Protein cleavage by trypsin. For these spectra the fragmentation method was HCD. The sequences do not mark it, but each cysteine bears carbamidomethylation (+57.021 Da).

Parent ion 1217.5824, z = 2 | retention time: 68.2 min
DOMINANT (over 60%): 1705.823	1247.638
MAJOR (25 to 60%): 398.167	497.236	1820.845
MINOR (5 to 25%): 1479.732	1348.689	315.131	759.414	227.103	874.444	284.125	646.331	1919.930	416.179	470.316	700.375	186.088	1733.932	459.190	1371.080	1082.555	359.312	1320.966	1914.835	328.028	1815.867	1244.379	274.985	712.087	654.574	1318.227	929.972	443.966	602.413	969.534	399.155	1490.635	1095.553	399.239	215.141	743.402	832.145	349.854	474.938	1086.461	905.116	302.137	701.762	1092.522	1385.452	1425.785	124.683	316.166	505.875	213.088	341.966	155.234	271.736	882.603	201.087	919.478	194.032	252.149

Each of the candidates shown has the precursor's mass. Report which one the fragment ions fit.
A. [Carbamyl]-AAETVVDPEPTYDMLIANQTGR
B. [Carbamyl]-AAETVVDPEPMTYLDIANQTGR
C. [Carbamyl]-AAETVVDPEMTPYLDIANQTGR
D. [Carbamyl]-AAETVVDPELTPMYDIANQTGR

[Carbamyl]-AAETVVDPEMTPYLDIANQTGR, labeled C.

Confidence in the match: near certain, 99%
Assignments: 186.088 b2 | 201.087 internal AE | 213.088 internal DP | 227.103 internal PE | 284.125 internal AET-H2O | 302.137 internal AET | 315.131 b3 | 316.166 y3-NH3 | 398.167 b4-H2O | 416.179 b4 | 459.190 internal PEMT | 497.236 b5-H2O | 646.331 y6 | 759.414 y7 | 874.444 y8 | 1247.638 y11 | 1348.689 y12 | 1479.732 y13 | 1705.823 y15 | 1820.845 y16 | 1919.930 y17